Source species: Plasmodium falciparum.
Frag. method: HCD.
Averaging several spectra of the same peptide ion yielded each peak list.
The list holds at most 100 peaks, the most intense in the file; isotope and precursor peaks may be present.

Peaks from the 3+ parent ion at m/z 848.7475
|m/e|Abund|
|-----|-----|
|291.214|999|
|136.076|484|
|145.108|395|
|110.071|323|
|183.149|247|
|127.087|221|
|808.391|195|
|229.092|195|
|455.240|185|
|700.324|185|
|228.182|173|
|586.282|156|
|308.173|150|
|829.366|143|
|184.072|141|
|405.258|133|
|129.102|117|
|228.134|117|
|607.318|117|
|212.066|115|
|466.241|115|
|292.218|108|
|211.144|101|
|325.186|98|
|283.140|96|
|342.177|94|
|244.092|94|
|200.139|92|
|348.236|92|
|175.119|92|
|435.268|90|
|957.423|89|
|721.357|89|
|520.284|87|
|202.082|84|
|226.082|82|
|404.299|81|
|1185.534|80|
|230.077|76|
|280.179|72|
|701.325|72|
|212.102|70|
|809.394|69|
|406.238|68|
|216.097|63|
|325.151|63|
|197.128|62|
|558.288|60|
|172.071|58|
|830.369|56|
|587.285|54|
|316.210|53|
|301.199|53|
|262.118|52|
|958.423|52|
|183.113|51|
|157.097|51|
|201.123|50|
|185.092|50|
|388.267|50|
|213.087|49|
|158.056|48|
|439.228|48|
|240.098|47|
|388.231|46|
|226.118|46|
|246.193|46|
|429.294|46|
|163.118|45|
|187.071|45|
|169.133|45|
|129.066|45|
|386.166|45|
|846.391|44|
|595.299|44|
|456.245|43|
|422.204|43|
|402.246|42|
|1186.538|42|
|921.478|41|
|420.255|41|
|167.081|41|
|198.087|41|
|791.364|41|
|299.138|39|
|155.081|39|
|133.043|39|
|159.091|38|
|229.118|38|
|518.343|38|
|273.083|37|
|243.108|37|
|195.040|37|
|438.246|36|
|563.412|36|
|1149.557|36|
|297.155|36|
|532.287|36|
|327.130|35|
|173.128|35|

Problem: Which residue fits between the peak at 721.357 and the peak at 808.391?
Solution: Between the peaks lies a gap of 87.034, matching serine (S), for which the residue mass is 87.032.

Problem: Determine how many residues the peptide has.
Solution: Its length is 19 residues.

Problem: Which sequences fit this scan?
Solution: [+144.1021]-YFMNEQLDPINNLSNSNDK[+144.1021] [very strong]

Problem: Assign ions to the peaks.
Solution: 291.214 y1, 406.238 y2, 520.284 y3, 607.318 y4, 721.357 y5, 808.391 y6, 921.478 y7, 1149.557 y9, 308.173 b1, 455.240 b2, 586.282 b3, 700.324 b4, 829.366 b5, 957.423 b6, 1185.534 b8, 388.231 y2-H2O, 791.364 y6-NH3, 280.179 a1, 558.288 a3, 325.186 int PIN, 342.177 int INN, 439.228 int PINN, 136.076 immonium Y, 145.108 tag ion, 292.218 y1 M+1, 456.245 b2 M+1, 587.285 b3 M+1, 701.325 b4 M+1, 809.394 y6 M+1, 830.369 b5 M+1, 958.423 b6 M+1, 1186.538 b8 M+1

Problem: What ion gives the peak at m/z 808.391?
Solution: For m/z 808.391, the assignment is y6: the last 6 residues (SNSNDK), charge 1+.

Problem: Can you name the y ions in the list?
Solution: y1, y2, y3, y4, y5, y6, y7 and y9.

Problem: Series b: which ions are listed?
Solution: b1, b2, b3, b4, b5, b6 and b8.